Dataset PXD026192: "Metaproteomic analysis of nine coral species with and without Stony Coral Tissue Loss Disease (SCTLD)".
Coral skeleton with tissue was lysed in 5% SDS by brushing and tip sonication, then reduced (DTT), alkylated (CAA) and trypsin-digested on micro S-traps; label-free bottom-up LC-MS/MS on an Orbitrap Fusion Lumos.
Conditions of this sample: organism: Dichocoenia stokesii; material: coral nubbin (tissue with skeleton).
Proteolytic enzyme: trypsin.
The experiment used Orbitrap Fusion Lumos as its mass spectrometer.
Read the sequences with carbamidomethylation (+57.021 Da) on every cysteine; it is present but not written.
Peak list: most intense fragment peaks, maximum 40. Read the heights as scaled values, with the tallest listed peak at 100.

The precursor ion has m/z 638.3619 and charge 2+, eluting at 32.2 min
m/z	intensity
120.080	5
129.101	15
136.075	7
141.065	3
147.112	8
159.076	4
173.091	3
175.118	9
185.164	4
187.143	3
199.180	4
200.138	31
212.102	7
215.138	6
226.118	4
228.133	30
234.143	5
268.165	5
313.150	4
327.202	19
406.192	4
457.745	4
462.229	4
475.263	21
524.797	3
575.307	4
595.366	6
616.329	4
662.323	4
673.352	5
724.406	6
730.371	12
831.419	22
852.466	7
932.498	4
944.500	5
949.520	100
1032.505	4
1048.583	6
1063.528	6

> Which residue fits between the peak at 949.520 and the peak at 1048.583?
The peaks are 99.063 apart, matching valine (V) with residue mass 99.068.

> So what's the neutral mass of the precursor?
Computed: 1274.709 Da. Method: (m/z − 1.00728) × 2.

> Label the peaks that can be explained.
mz,ion
175.118,y(1) +R
595.366,y(5)
724.406,y(6) +E
852.466,y(7) +Q
949.520,y(8) +P
475.263,y(8)²⁺
1048.583,y(9) +V
524.797,y(9)²⁺
228.133,b(2) +NL
327.202,b(3) +V
932.498,y(8)-NH3
200.138,a(2)
226.118,internal PQ
662.323,internal PQEAHV

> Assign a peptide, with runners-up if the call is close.
1) NLVPQEAHVLR, firm

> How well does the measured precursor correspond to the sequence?
m/z (calc) = 638.3620; error = -0.2 ppm.

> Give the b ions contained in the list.
b2 and b3.

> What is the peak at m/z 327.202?
Identity of m/z 327.202: b(3) - the first 3 residues (NLV), charge 1+.